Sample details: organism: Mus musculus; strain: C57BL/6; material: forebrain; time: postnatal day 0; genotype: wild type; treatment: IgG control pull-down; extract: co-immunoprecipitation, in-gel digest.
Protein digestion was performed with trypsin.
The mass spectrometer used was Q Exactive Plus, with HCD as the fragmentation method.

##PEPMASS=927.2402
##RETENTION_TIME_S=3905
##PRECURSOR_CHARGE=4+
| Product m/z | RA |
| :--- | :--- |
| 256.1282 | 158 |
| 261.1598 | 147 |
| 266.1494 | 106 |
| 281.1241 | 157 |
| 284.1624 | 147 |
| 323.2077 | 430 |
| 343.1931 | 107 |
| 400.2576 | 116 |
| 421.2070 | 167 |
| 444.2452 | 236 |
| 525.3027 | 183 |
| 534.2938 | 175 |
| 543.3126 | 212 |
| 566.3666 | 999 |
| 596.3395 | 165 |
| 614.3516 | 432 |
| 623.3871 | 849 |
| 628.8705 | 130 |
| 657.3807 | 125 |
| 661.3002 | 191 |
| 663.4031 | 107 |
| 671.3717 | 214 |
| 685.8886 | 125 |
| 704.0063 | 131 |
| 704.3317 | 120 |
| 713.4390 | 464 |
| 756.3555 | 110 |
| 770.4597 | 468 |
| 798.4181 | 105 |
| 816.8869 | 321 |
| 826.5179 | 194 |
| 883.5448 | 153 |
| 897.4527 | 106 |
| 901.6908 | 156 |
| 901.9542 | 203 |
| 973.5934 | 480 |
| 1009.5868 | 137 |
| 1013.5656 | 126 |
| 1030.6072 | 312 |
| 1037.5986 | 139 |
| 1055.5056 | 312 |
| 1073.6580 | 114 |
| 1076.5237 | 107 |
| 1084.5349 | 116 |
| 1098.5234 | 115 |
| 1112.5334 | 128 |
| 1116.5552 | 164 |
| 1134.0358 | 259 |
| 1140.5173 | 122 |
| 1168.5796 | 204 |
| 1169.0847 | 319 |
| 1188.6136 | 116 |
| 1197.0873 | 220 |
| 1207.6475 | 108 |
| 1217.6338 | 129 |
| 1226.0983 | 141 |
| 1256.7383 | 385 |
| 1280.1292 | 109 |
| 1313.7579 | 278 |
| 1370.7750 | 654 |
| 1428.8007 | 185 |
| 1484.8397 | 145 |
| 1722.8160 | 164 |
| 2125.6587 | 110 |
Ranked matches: {"VDKTVAPSTC(cam)SKPTC(cam)PPPE(cam)LLGGPSVFIFPPKPK": "very weak"}
Observed mass: 3704.932 Da
Annotated peaks:
mz,ion
566.3666,y5
713.4390,y6
826.5179,y7
973.5934,y8
1256.7383,y11
628.8705,y11²⁺
1313.7579,y12
657.3807,y12²⁺
1370.7750,y13
685.8886,y13²⁺
1037.5986,y19²⁺
343.1931,b3
444.2452,b4
543.3126,b5
614.3516,b6
816.8869,b15²⁺
1055.5056,b19²⁺
704.0063,b19³⁺
1168.5796,b21²⁺
1197.0873,b22²⁺
1207.6475,y22-H2O²⁺
525.3027,b5-H2O
596.3395,b6-H2O
256.1282,APS internal
261.1598,FI internal
266.1494,PSV-H2O internal
284.1624,PSV internal
323.2077,PPK internal
400.2576,KTVA internal
661.3002,PSTC(cam)SK internal
1169.0847,b21²⁺+i